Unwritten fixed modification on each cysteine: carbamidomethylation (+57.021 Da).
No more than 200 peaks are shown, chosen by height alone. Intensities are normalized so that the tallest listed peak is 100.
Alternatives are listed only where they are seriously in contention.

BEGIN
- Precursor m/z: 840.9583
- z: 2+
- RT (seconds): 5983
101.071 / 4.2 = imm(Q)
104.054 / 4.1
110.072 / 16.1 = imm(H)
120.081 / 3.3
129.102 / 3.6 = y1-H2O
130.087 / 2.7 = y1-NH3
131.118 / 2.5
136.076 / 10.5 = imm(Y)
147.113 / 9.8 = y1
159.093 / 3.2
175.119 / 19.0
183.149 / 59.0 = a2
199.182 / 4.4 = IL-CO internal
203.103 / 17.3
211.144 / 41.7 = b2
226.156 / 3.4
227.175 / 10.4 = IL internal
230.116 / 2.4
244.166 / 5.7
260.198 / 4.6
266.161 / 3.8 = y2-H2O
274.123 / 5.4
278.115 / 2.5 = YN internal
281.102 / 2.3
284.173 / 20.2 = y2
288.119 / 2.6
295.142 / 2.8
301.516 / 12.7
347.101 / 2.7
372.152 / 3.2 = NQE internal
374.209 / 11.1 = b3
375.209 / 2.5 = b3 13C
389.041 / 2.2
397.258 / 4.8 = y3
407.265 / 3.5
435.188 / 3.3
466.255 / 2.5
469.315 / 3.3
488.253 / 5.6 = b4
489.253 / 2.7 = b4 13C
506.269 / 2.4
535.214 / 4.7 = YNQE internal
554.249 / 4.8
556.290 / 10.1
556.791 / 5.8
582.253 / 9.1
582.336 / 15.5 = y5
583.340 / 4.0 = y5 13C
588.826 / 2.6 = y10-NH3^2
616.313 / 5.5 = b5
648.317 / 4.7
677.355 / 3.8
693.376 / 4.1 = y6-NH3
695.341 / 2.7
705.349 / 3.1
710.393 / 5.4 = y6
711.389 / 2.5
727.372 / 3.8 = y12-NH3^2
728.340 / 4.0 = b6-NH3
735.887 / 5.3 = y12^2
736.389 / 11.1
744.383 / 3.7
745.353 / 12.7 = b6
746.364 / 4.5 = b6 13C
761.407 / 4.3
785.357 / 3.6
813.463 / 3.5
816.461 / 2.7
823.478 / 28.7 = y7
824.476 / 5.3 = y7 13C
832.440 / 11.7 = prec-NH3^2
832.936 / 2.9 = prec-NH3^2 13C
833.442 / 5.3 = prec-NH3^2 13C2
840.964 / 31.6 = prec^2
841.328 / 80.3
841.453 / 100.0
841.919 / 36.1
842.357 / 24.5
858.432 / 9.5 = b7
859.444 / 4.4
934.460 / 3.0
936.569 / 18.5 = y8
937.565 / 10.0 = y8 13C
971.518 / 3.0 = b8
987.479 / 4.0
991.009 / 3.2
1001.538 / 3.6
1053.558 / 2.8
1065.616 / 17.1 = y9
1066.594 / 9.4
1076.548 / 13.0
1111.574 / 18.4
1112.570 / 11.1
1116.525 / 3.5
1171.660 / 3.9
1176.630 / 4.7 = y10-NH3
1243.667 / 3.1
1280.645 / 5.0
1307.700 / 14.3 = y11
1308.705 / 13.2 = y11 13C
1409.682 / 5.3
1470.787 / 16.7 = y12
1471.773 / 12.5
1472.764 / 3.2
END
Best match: PIYNQEILQGQLHK
Chance of being right: 99%
Theoretical neutral mass: 1679.8995 Da; Precursor mass error: +1.5 ppm; Matched intensity: 47%; Bonds covered: 11 of 13; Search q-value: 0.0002; Source protein: Prestin (SLC26A5, A0FKN5); Protein positions: 22-35; Protein's organism: Gallus gallus; Observed mass: 1679.902 Da

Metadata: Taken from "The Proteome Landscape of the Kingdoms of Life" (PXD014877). Conditions of this sample: organism: Gallus gallus; fraction: high-pH fraction 7. Proteolysis: trypsin. Instrument and fragmentation method: Q Exactive, HCD.